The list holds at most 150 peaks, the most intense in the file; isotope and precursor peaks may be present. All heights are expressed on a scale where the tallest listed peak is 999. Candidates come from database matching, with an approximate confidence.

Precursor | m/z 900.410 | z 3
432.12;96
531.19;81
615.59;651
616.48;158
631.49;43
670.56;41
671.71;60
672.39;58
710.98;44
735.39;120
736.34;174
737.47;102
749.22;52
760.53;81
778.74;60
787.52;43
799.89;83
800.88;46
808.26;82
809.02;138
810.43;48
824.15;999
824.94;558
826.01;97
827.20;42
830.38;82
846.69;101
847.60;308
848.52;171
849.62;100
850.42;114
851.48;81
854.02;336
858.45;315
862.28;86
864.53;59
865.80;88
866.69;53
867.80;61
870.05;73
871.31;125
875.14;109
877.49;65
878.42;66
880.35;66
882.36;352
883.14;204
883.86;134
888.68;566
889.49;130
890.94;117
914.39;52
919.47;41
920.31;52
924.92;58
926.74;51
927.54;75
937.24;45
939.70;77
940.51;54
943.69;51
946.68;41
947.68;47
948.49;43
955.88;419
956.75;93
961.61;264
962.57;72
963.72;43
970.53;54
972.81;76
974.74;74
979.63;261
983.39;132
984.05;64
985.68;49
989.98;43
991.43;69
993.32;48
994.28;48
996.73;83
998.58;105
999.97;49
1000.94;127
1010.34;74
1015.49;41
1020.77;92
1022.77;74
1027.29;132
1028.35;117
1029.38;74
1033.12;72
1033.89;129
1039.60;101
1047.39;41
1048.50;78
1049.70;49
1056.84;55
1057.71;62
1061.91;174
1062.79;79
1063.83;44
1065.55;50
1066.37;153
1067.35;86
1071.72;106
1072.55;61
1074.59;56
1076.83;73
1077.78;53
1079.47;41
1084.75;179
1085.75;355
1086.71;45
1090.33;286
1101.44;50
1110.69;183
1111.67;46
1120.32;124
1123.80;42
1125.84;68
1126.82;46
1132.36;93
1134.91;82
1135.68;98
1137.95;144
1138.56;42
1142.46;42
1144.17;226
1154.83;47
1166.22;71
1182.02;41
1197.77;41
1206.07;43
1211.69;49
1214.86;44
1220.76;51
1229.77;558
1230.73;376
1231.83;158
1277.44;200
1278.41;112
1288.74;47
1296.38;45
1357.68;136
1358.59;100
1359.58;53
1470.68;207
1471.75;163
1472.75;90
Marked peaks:
631.49 y5
760.53 y6 +E
847.60 y7 +S
946.68 y8 +V
1229.77 y11 +PAD
615.59 y11++
882.36 y16++
983.39 y18++ +DS
1134.91 y21++ +VGF
432.12 b4
735.39 b7 +VGF
850.42 b8 +D
1357.68 b13
1470.68 b14 +L
1277.44 b24++
848.52 y7 13C
1230.73 y11 13C
1358.59 b13 13C
1471.75 b14 13C
Possible peptides:
1. AC(cam)AEVGFDSFGTDLPADVSEEELLK - very strong
Modifications: carbamidomethylation on C2; Molecular formula: C117H179N27O44S; Theoretical neutral mass: 2698.2320 Da; Explained intensity: 22%; Backbone bonds with an ion: 11 of 24; Residues whose order the peaks leave open: A1-E4, V5-F7, F10-D13, P15-D17, E21-L24

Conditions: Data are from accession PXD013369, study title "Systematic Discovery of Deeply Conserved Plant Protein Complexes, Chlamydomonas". Organism(s): Chlamydomonas reinhardtii. The sample: run type: fraction series; strain: UTEX 2337 (cell wall-less); material: whole cells; extract: nuclear extract (CelLytic PN kit); method: size exclusion fractionation (BioSep-SEC-s4000), Orbitrap Fusion; fraction: 34. Enzymatic digestion was performed using trypsin. MS2 resolution: low (0.5 m/z tolerance).